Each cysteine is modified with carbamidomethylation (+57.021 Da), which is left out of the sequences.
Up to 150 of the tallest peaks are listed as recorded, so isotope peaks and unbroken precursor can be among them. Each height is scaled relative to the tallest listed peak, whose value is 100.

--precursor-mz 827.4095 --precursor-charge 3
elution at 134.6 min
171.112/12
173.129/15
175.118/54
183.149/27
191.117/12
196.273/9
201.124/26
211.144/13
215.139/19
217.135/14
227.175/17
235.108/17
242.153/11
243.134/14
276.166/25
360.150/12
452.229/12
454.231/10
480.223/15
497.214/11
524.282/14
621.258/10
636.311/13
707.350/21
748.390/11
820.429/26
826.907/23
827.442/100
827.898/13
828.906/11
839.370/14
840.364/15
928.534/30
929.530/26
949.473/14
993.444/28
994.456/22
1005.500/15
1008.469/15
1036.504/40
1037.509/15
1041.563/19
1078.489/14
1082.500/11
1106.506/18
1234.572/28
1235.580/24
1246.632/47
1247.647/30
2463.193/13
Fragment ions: y(1) +R at 175.118; y(6) at 636.311; y(7) +A at 707.350; y(8) +L at 820.429; y(9) +E at 949.473; y(10) +S at 1036.504; y(12) +PI at 1246.632; b(5) at 480.223; b(8) +PFD at 839.370; b(10) +PG at 993.444; b(11) +L at 1106.506; b(12) +Q at 1234.572; internal-GL at 171.112; internal-IS-28 at 173.129; internal-PI-28 at 183.149; internal-IS at 201.124; internal-PI at 211.144; internal-EL-28 at 215.139; internal-EL at 243.134; internal-HPFD at 497.214; b(10) isotope at 994.456; y(10) isotope at 1037.509; b(12) isotope at 1235.580
Best hit: GVDAHPFDPGLQPISELAAAGFDR - fairly high
Formula: C111H166N30O35
Error: -2.6 ppm
Explained intensity: 51%
From protein: D-alanine--D-alanine ligase (ddl, Q1LIM8)
Position in protein: 46-69
Species: Cupriavidus metallidurans
Neutral mass: 2479.207 Da
Order not fixed by the main ion series: G1-H5, P6-D8, P9-G10, P13-I14, A19-D23

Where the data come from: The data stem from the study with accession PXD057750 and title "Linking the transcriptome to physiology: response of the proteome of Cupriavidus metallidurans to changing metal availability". Sample from Cupriavidus metallidurans CH34. Recorded for this sample: medium: Tris-buffered mineral salt medium with sodium gluconate. The enzyme used for digestion was trypsin. Fragmentation was carried out by HCD, with Orbitrap Exploris 480 as the instrument.